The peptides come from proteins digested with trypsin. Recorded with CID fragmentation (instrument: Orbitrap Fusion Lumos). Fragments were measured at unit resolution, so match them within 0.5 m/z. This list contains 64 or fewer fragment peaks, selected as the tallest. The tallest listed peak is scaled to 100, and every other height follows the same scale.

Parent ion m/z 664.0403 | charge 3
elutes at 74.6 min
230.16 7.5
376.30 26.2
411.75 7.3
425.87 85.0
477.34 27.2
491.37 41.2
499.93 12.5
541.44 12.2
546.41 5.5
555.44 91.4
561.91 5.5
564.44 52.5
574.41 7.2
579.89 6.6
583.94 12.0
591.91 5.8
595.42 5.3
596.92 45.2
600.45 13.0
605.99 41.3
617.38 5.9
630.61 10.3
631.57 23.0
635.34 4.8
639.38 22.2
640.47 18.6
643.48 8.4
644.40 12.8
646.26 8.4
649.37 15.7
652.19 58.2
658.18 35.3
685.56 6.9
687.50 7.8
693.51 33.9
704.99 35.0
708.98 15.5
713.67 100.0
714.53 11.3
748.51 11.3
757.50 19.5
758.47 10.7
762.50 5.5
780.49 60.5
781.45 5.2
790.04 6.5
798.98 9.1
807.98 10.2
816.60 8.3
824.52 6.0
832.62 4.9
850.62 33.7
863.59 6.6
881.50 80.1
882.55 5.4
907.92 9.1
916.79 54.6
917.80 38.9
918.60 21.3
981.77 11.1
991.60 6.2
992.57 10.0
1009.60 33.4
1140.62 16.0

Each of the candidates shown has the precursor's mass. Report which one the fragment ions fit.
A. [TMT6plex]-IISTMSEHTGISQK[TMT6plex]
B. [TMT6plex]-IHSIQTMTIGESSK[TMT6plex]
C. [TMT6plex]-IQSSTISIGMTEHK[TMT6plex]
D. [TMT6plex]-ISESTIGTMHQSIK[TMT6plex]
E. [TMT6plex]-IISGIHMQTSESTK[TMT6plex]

Answer: E ([TMT6plex]-IISGIHMQTSESTK[TMT6plex]). A count of matched b and y ions gives 8 for A, 5 for B, 3 for C, 7 for D and 21 for E.

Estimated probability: 99%
Fragment annotation: 713.67 b5+ or b11++, 555.44 b8++, 425.87 b6++, 881.50 y6+, 780.49 y5+, 564.44 y3+, 596.92 b9-H2O++, 605.99 b9++, 491.37 b7++, 658.18 precursor-H2O+++, 704.99 b11-H2O++, 693.51 y4+, 850.62 b6+, 1009.60 y7+, 477.34 y2+, 376.30 y1+, 639.38 y9++, 757.50 b12++, 1140.62 y8+, 649.37 b10++, 600.45 b4+, 748.51 b12-H2O++, 981.77 b7+, 630.61 y9-H2O++, 807.98 b13++, 992.57 y7-NH3+, 798.98 b13-H2O++, 685.56 a5+, 863.59 y6-H2O+, 991.60 y7-H2O+, 824.52 y13++, 561.91 y8-H2O++, 762.50 y5-H2O+, 882.55 y6+ iso1, 781.45 y5+ iso1, 832.62 b6-H2O+